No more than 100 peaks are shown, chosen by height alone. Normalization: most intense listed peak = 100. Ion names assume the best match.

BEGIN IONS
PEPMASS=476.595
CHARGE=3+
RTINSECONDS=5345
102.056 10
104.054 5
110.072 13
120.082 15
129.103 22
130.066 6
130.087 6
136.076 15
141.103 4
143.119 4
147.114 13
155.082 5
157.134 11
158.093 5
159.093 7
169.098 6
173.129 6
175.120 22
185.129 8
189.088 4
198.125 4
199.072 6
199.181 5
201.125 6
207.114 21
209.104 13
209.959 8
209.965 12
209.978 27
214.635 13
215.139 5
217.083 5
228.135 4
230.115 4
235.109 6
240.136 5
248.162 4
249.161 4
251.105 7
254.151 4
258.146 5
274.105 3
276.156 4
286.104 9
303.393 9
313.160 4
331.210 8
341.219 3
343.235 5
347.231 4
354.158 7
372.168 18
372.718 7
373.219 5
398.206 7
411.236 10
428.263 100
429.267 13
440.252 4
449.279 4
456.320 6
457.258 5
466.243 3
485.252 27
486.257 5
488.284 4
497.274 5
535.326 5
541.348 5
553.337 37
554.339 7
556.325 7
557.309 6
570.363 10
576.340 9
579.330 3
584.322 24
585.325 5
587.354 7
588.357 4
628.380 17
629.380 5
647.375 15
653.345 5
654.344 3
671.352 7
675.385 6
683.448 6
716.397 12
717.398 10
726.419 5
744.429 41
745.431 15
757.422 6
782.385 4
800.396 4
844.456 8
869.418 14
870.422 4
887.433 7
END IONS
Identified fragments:
175.12  y1 +R
331.21  y3 +GV
428.26  y4 +P
214.64  y4 2+
541.35  y5 +I
628.38  y6 +S
757.42  y7 +E
844.46  y8 +S
209.10  b2 +HA
372.17  b3 +Y
485.25  b4 +I
584.32  b5 +V
671.35  b6 +S
800.40  b7 +E
887.43  b8 +S
158.09  y1-NH3
411.24  y4-NH3
354.16  b3-H2O
653.35  b6-H2O
782.39  b7-H2O
869.42  b8-H2O
457.26  a4
556.33  a5
254.15  internal PGV
102.06  imm. E
110.07  imm. H
136.08  imm. Y
215.14  y4 2+ 13C
429.27  y4 13C
486.26  b4 13C
585.33  b5 13C
629.38  y6 13C
654.34  b6-H2O 13C
870.42  b8-H2O 13C
Proposed peptide: HAYIVSESIPGVR
P(correct): 0.99
Modifications: none
Formula: C64H102N18O19
Monoisotopic mass: 1426.7569 Da
Intensity explained: 44%
Source protein: FI21471p1 (CG6385-RA, T2FFP0)
Location: 273-285
Organism: Drosophila melanogaster
Measured neutral mass: 1426.763 Da
Order not shown by the fragments: H1-A2, G11-V12

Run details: Species sampled: Drosophila melanogaster. Cleaved with trypsin. The peptide ions were fragmented by HCD.